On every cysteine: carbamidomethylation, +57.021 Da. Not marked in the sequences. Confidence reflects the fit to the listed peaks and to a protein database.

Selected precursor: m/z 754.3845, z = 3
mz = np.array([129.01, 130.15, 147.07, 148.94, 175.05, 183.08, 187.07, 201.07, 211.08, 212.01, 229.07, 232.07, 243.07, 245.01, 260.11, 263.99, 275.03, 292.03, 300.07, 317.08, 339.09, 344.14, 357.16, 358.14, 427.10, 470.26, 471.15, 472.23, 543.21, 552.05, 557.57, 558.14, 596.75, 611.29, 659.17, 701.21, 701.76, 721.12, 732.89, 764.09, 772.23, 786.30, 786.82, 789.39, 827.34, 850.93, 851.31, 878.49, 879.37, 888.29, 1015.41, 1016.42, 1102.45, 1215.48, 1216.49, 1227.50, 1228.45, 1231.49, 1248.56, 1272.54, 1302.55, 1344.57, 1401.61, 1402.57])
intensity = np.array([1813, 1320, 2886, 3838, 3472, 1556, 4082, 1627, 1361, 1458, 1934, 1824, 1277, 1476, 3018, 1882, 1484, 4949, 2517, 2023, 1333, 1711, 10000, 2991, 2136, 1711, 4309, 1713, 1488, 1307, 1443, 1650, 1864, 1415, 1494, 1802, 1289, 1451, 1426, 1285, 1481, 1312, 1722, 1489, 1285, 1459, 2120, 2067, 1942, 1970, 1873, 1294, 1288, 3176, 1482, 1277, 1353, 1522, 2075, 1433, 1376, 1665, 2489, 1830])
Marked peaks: y1 +K at 147.07 | y2 +L at 260.11 | y3 +P at 357.16 | y4 +I at 470.26 | y8 at 878.49 | y9 +H at 1015.41 | y11 +SI at 1215.48 | y12 +G at 1272.54 | y13 +E at 1401.61 | y13++ at 701.21 | y15++ +GL at 786.82 | y16++ +E at 851.31 | b2 +MC at 292.03 | b15++ at 789.39 | y1-H2O at 129.01 | y2-NH3 at 243.07 | b5-H2O at 543.21 | b11-H2O++ at 558.14 | b12-H2O at 1228.45 | a2 at 263.99 | y3 isotope at 358.14 | y9 isotope at 1016.42 | y11 isotope at 1216.49 | y13 isotope at 1402.57
Top hit: MCVGIEGLEGSIHGHDVIPLK (99%)
PTMs: only the fixed ones
Molecular formula: C98H161N27O30S2
Intensity explained: 44%
Cleavages seen: 13 of 20
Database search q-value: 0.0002
Protein match: Transketolase-like (Tery_0721, Q118C1)
Residues: 260-280
Protein's organism: Trichodesmium erythraeum
Neutral mass: 2260.132 Da
Order taken from the database: M1-C2, V3-I5, G7-L8, S11-I12, G14-H15, D16-V17

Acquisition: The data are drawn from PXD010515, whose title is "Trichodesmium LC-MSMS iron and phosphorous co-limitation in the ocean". The sample derives from Trichodesmium erythraeum IMS101. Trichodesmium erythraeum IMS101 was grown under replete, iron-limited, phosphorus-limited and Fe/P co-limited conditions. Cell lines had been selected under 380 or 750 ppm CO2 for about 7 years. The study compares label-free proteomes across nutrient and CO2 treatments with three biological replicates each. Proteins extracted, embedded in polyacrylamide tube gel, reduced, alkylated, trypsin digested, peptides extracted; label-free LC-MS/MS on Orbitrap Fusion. Peptides were generated by digestion with trypsin. Spectra were acquired on Orbitrap Fusion. Fragment tolerance: 0.5 m/z.